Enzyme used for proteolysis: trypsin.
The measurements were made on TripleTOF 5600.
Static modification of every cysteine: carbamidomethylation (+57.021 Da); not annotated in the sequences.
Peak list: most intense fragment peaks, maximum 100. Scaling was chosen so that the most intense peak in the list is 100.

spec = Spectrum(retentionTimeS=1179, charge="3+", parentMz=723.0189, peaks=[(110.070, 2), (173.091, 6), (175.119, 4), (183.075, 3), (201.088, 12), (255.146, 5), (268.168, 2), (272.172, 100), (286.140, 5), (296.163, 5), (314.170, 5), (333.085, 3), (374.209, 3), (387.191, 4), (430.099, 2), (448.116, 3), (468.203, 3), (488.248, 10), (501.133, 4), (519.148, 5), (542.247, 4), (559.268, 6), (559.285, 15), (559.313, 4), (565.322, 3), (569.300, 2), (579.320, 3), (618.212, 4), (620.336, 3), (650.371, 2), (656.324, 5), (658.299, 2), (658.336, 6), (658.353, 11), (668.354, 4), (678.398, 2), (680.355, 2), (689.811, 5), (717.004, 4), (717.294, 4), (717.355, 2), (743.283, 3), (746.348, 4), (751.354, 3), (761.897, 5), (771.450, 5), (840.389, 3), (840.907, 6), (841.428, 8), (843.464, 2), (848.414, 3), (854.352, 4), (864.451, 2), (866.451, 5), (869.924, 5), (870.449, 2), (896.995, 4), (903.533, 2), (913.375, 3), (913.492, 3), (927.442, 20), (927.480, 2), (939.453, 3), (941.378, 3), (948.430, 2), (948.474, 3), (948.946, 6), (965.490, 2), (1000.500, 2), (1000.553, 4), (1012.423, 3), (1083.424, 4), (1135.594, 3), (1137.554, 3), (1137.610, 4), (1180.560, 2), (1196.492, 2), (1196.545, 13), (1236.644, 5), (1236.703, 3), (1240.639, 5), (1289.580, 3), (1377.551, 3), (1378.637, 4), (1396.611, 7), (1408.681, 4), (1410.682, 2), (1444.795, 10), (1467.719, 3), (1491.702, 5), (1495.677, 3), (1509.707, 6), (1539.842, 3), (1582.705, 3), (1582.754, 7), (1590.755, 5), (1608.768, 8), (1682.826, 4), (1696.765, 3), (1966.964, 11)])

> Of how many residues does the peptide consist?
A total of 21 residues.

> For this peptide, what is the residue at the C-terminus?
Arginine [R].

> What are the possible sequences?
EALN(+0.98)GCDAVVHSAALVATDPR, probability 0.98

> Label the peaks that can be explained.
175.119: y1; 272.172: y2; 387.191: y3; 488.248: y4; 559.285: y5; 658.353: y6; 771.450: y7; 913.492: y9; 1000.553: y10; 1137.610: y11; 569.300: y11²⁺; 1236.644: y12; 668.354: y13²⁺; 841.428: y16²⁺; 869.924: y17²⁺; 927.442: y18²⁺; 1966.964: y19; 656.324: y19³⁺; 201.088: b2; 314.170: b3; 1396.611: b14; 1509.707: b15; 1608.768: b16; 840.389: b17²⁺; 948.430: b19²⁺; 255.146: y2-NH3; 542.247: y5-NH3; 183.075: b2-H2O; 296.163: b3-H2O; 468.203: b5-H2O; 743.283: b7-H2O; 913.375: b9-H2O; 1012.423: b10-H2O; 1378.637: b14-H2O; 689.811: b14-H2O²⁺; 1491.702: b15-H2O; 746.348: b15-H2O²⁺; 1590.755: b16-H2O; 939.453: b19-H2O²⁺; 173.091: a2; 717.004: precursor-H2O³⁺; 717.355: precursor-NH3³⁺; 286.140: internal LN(+0.98)G; 333.085: internal N(+0.98)GC; 448.116: internal N(+0.98)GCD; 110.070: imm. H